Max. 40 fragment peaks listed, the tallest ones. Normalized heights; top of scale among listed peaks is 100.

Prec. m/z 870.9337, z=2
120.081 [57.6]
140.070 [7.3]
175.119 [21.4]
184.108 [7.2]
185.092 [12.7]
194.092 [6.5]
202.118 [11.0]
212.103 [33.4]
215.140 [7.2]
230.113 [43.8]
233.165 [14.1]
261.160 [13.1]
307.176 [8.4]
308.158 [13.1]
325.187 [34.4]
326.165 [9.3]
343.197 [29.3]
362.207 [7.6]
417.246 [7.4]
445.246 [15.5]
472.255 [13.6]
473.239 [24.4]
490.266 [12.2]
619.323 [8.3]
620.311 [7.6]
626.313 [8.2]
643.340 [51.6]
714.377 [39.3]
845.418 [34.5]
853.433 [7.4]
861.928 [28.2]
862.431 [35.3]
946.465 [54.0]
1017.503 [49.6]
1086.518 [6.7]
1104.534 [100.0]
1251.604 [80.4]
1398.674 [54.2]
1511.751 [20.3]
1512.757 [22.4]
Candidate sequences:
#1 QTLFFSATMAPEIER (almost certain)
Modified residues: none; Chemical formula: C78H121N19O24S; Calculated mass: 1739.8553 Da; Bond coverage: 11 of 14; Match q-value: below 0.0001; Protein match: DEAD-box ATP-dependent RNA helicase RhpA (DI616_04100, A0A533I9Z8); Residues: 180-194; Protein's organism: Paracoccus denitrificans
Assignments: 120.081 -> F immonium, 175.119 -> y1, 202.118 -> a2, 212.103 -> b2-H2O, 215.140 -> int(TL), 230.113 -> b2, 233.165 -> int(LF-CO), 261.160 -> int(LF), 325.187 -> b3-H2O, 343.197 -> b3, 362.207 -> int(TLF), 417.246 -> y3, 472.255 -> b4-H2O, 473.239 -> b4-NH3, 490.266 -> b4, 619.323 -> b5-H2O, 620.311 -> b5-NH3, 643.340 -> y5, 714.377 -> y6, 845.418 -> y7, 861.928 -> parent-H2O 2+, 862.431 -> parent-H2O 2+ isotope, 946.465 -> y8, 1017.503 -> y9, 1086.518 -> y10-H2O, 1104.534 -> y10, 1251.604 -> y11, 1398.674 -> y12, 1511.751 -> y13, 1512.757 -> y13 isotope

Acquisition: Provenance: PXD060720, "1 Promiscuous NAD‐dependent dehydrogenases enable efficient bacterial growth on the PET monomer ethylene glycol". Derived from Paracoccus denitrificans SD1. Conditions of this sample: material: cells. Protease used: trypsin. Fragmentation by HCD; spectra measured on Orbitrap Exploris 480.